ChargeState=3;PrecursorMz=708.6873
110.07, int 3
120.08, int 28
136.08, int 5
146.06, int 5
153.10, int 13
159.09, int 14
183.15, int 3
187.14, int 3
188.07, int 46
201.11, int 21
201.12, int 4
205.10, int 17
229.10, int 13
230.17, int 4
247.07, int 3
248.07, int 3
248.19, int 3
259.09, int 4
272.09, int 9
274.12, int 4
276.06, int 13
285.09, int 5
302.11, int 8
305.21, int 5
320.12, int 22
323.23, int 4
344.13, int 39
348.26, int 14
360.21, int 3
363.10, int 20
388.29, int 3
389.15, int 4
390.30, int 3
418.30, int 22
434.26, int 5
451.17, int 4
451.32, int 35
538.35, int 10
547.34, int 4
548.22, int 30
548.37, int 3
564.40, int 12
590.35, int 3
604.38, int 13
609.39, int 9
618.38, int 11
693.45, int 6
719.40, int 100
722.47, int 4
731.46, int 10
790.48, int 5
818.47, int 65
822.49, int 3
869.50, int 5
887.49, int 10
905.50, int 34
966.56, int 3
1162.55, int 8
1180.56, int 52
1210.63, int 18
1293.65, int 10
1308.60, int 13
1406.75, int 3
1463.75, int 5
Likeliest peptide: [+304.2071]-LWDVSC[+57.0215]DLLGLPMDW, 99%
Mods: a TMTpro tag on the N-terminus and carbamidomethylation on C6; Calculated mass: 2123.0392 Da; Intensity explained: 63%; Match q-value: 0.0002; Neutral mass: 2123.040 Da; Order taken from the database: C6-D7, L9-G10
Annotated peaks: 159.09 W immonium, 201.11 int(PM-CO), 205.10 y1, 229.10 int(PM), 247.07 int(MD), 248.07 int(SC[+57.0215]), 276.06 int(C[+57.0215]D), 302.11 y2-H2O, 305.21 whole tag, 320.12 y2, 344.13 int(PMD), 363.10 int(SC[+57.0215]D), 389.15 int(C[+57.0215]DL), 390.30 a1, 418.30 b1, 451.17 y3, 548.22 y4, 604.38 b2, 719.40 b3, 790.48 a4, 818.47 b4, 887.49 b5-H2O, 905.50 b5, 1162.55 b7-H2O, 1180.56 b7, 1293.65 b8, 1463.75 b10

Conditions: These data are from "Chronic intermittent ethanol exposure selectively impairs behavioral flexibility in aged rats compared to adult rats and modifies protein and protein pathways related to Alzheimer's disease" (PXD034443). The sample derives from Rattus norvegicus. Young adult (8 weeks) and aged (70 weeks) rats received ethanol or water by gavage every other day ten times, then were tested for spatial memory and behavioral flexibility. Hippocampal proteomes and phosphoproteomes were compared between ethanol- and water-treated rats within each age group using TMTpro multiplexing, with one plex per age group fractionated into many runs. Conditions of this sample: material: hippocampus; time: young adult (8 weeks old at start); tmt mix: ethanol gavage and water gavage rats; fraction: 8. Digestion protease: trypsin. Acquisition was done on Q Exactive HF.